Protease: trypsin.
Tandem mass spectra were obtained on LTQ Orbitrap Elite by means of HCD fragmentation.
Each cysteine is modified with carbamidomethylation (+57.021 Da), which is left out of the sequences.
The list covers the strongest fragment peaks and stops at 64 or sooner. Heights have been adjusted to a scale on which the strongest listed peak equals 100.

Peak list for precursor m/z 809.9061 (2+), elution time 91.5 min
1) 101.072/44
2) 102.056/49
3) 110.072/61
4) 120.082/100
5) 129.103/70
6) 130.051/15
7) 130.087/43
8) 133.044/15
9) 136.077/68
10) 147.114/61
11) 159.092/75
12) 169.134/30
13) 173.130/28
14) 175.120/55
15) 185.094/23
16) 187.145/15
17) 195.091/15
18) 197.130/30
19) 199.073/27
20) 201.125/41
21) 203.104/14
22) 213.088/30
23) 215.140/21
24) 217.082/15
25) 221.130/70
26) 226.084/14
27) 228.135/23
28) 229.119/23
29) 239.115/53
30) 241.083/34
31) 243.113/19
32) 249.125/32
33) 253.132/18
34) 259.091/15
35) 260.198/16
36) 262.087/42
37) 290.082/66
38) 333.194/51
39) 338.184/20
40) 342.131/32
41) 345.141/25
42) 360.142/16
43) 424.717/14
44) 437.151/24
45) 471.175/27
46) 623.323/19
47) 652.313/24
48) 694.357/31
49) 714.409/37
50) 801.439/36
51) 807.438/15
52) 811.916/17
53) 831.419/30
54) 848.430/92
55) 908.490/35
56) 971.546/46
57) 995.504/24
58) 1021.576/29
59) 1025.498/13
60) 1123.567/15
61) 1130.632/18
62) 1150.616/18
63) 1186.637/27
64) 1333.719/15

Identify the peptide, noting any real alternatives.
[+42.0106]-SETEAEKNIEIWK (99%)

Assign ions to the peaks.
a1 = 102.06; y1-H2O = 129.10; b1 = 130.05; y1-NH3 = 130.09; y1 = 147.11; imm(W) = 159.09; b2-H2O = 241.08; b2 = 259.09; y2 = 333.19; b3-H2O = 342.13; b3 = 360.14; b4-H2O = 471.18; y9 = 1130.63

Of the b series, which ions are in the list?
b1, b2 and b3.

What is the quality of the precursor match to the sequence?
Compared with the calculated m/z (809.9016), the error amounts to +5.6 ppm.

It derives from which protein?
Translation termination factor eRF1 (ERF1, Q59ZH8), residues 2 to 14.

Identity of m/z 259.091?
The ion b2 accounts for m/z 259.091: the first 2 residues (SE), charge 1+.